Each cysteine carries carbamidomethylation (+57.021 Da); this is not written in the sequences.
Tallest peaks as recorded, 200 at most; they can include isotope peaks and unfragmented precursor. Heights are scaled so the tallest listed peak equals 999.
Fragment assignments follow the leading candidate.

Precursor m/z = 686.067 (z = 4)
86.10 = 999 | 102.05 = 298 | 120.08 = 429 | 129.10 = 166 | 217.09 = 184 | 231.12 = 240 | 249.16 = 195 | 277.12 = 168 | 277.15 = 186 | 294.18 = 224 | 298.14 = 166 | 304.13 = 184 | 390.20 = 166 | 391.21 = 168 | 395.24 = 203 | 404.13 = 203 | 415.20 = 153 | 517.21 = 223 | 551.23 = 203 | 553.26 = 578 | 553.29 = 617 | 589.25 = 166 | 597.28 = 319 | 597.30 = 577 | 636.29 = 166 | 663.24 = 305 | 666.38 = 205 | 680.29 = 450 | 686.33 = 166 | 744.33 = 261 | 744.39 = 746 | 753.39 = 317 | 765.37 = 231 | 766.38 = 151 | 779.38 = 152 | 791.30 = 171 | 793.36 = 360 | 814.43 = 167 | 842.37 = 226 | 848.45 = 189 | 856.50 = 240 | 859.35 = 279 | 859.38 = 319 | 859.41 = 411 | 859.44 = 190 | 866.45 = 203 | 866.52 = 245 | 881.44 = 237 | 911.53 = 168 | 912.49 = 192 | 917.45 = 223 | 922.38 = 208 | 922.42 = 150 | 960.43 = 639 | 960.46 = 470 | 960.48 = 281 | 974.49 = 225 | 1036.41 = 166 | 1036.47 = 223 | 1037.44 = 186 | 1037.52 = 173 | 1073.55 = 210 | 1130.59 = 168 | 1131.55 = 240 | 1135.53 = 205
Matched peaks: 86.10 = Imm-L/I; 102.05 = Imm-E; 249.16 = a2; 277.15 = b2; 294.18 = y2; 551.23 = b4; 597.28 = y5; 663.24 = b5-NH3; 793.36 = b6; 842.37 = y7-NH3; 859.38 = y7; 922.38 = b7; 960.43 = y8; 1135.53 = b9
Shortlist: {"IYNCELENVAEFEGLTDFSDTFK": "good, 90%"}
Mods: only the fixed ones; Intensity explained: 27%; Bond coverage: 9 of 22; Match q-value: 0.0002; Protein's organism: Homo sapiens; Neutral mass: 2740.239 Da

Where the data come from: Species: Homo sapiens. Tryptic digest of 4 µg cell lysate injected directly on a 2 m, 100 µm i.d. monolithic silica C18 capillary column; 8 h gradient at 500 nL/min; TripleTOF 5600; UniProt search, 1% FDR. Protein digestion was performed with trypsin. MS/MS acquired on TripleTOF 5600.